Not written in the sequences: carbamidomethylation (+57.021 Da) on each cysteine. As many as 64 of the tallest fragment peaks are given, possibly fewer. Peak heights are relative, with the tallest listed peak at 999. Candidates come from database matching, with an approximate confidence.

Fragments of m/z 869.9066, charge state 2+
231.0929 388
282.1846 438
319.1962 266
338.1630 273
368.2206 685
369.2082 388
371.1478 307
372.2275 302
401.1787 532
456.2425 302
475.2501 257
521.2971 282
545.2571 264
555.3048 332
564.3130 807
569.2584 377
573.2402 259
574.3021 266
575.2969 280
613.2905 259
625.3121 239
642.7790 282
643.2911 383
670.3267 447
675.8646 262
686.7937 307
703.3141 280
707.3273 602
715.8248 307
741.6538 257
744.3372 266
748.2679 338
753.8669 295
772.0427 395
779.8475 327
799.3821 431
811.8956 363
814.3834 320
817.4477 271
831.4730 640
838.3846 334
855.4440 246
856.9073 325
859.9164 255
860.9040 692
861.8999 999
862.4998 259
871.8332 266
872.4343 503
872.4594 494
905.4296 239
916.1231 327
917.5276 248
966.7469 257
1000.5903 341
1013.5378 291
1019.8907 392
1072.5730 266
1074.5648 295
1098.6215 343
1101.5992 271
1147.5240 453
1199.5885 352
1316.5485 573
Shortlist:
1. (+26)-DLISHDEMFSDIYK	30%
Precursor neutral mass: 1737.799 Da
Assignments:
625.31,y5
642.78,y10^2+
799.38,y13^2+
368.22,b3
707.33,b6
1316.55,b11
574.30,b5-H2O
860.90,parent-H2O^2+

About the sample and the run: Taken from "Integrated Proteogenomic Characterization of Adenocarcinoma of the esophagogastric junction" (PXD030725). Biological source: Homo sapiens. Sample conditions: material: esophagogastric junction tissue. For digestion, trypsin was used. Analysis was carried out on autoflex.